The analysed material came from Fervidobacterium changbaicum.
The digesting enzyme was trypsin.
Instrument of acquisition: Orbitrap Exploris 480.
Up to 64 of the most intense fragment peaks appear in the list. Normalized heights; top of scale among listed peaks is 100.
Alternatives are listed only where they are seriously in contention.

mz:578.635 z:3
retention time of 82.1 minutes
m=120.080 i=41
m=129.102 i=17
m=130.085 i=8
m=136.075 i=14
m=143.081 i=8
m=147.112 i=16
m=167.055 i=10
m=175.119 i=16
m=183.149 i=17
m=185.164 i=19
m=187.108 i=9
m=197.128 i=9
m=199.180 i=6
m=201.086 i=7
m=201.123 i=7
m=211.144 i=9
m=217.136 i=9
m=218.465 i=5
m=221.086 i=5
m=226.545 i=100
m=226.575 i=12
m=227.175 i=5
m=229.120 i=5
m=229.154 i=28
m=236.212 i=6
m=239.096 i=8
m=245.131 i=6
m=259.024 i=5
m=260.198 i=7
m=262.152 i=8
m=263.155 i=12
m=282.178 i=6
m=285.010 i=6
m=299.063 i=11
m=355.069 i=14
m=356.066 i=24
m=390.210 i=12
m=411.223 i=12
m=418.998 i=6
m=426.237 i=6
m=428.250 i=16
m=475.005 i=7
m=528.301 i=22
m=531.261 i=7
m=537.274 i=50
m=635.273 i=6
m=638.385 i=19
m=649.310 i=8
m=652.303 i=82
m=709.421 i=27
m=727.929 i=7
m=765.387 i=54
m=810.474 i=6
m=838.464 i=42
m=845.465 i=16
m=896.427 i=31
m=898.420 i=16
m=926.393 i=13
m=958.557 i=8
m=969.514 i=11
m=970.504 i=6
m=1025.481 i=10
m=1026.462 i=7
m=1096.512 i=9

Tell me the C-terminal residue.
R (arginine).

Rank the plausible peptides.
KAEVPLAEMLDFQSR [high]

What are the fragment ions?
652.30: y5+
765.39: y6+
537.27: y4+
838.46: b8+
120.08: Imm-F
896.43: y7+
709.42: b7+
638.39: b6+
183.15: int. PL-CO
175.12: y1+
428.25: b4+
390.21: y3+
263.16: b5++
411.22: b4-NH3+
969.51: b9+
1025.48: y8+
217.14: int. ML-CO
197.13: int. VP
211.14: int. PL
1096.51: y9+
262.15: y2+
201.12: int. EV-CO
201.09: int. AE
810.47: a8+
635.27: y5-NH3+
245.13: int. ML
282.18: int. PLA
229.12: int. EV

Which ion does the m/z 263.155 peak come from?
Ion b5++ is the peak at m/z 263.155: the first 5 residues (KAEVP), charge 2+.

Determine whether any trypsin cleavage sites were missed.
1 (after K1).